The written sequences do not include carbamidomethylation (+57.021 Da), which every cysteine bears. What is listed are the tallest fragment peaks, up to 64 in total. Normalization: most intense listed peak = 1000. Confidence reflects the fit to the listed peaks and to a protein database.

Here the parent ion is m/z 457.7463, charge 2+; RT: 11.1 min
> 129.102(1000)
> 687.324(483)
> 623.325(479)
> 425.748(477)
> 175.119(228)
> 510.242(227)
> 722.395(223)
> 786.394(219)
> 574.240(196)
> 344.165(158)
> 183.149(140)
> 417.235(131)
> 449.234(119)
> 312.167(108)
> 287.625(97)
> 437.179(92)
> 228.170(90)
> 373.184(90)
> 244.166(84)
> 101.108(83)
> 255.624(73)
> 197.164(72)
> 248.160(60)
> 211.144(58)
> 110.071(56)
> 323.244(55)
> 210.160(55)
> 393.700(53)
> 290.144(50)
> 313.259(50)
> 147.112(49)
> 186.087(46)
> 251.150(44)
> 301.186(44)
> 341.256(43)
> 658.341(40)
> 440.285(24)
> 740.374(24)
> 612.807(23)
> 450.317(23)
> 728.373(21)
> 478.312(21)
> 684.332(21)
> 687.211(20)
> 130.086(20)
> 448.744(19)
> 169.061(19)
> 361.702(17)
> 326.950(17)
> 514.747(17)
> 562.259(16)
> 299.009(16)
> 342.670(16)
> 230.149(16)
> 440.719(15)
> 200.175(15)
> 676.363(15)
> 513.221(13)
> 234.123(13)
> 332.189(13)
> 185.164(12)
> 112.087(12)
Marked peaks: y5 at 687.324, y5-CH4SO at 623.325, p-CH4SO^2 at 425.748, y1 at 175.119, y4-CH4SO at 510.242, y6-CH4SO at 722.395, y6 at 786.394, y4 at 574.240, y5^2 at 344.165, p-NH3^2 at 449.234, y5-CH4SO^2 at 312.167, y4^2 at 287.625, y3 at 437.179, b2 at 228.170, y3-CH4SO at 373.184, a1 at 101.108, y4-CH4SO^2 at 255.624, b2-NH3 at 211.144, imm(H) at 110.071, b3-H2O at 323.244, b2-H2O at 210.160, y6^2 at 393.700, y2 at 290.144, a3 at 313.259, b3 at 341.256, b6 at 740.374, a4 at 450.317, b4 at 478.312, p-H2O^2 at 448.744, y6-CH4SO^2 at 361.702, a2 at 200.175, imm(R-NH3) at 112.087
Peptide: KVLHM[Oxidation]DR - confident
Elemental formula: C38H67N13O11S | Calculated mass: 913.4804 Da | Precursor error: -2.5 ppm | Matched intensity: 66% | Cleavages seen: 6 of 6 | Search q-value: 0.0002 | Source protein: Rab GDP dissociation inhibitor alpha (Gdi1, P50396) | Organism: Mus musculus | Neutral mass: 913.478 Da | Residues whose order the peaks leave open: none

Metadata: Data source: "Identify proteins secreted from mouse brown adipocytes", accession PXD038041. The biological source of the sample is Mus musculus. Recorded for this sample: strain: immortalized brown preadipocytes; material: conditioned medium of differentiated brown adipocytes; medium: serum-free medium, 24 h; extract: 3-kDa concentrated secreted proteins, in-gel tryptic digest. Peptides were generated by digestion with trypsin. Measurements were performed with Q Exactive as the instrument.